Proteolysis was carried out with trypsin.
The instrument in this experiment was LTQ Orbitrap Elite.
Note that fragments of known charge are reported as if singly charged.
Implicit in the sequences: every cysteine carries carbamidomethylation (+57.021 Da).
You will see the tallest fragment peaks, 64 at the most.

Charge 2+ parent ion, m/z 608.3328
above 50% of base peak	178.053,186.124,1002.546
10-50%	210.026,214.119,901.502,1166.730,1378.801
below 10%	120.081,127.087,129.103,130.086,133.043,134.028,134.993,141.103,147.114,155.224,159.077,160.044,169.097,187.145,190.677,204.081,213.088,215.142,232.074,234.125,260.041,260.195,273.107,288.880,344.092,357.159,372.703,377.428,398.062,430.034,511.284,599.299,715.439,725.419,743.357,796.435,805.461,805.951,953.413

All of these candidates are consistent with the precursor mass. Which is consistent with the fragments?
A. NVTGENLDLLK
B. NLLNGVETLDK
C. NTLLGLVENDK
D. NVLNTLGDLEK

The answer is NVTGENLDLLK, option A.

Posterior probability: 0.99
Interpreted peaks: 147.114 [y1] | 260.195 [y2] | 715.439 [y6] | 901.502 [y8] | 1002.546 [y9] | 214.119 [b2] | 129.103 [y1-H2O] | 130.086 [y1-NH3] | 186.124 [a2]